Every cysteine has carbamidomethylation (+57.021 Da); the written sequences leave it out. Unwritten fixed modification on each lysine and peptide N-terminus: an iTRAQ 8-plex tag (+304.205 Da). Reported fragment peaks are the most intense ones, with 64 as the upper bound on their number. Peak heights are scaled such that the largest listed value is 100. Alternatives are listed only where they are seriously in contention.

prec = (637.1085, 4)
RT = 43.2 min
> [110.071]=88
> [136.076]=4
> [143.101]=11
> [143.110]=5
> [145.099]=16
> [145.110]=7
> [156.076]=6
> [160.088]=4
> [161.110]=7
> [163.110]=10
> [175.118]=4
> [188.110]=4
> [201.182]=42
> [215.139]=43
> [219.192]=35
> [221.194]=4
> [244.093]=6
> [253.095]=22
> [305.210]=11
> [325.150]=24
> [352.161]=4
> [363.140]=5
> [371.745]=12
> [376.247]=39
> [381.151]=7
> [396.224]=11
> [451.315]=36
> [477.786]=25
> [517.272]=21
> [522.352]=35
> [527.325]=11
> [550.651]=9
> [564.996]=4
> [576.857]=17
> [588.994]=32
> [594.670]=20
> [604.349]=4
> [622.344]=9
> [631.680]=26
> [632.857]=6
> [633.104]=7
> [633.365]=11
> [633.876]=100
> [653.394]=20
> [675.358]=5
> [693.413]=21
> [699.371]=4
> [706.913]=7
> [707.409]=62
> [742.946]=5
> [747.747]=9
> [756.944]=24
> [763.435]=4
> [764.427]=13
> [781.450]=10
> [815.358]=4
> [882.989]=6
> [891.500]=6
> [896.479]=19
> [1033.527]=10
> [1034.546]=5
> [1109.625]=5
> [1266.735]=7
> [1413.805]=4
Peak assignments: 451.315 = y1, 522.352 = y2, 653.394 = y3, 781.450 = y4, 896.479 = y5, 1033.527 = y6, 517.272 = y6 2+, 376.247 = b1, 371.745 = b4 2+, 477.786 = b6 2+, 527.325 = b7 2+, 576.857 = b8 2+, 1266.735 = b9, 633.876 = b9 2+, 1413.805 = b10, 707.409 = b10 2+, 756.944 = b11 2+, 550.651 = b12 3+, 882.989 = b13 2+, 588.994 = b13 3+, 631.680 = b14 3+, 675.358 = b15 3+, 764.427 = y4-NH3, 632.857 = p-NH3 4+, 244.093 = DQ internal, 352.161 = VHD internal, 381.151 = HDQ internal, 110.071 = immonium H, 305.210 = intact tag, 633.104 = p-NH3 4+ isotope
Peptide: APIRPDVVNFVHDQMAK
P(correct): 0.99
Mods: only the fixed ones; Elemental formula: C100[13C]14H185N31[15N]2O30S; Share of listed intensity explained: 64%; Species: Penaeus vannamei

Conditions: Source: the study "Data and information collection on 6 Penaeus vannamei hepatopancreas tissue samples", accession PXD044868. Sample: Penaeus vannamei. Experimental condition: material: hepatopancreas; treatment: white spot syndrome virus infection; time: 12 h post infection. Digestion: trypsin. Mass spectrometer: Q Exactive HF.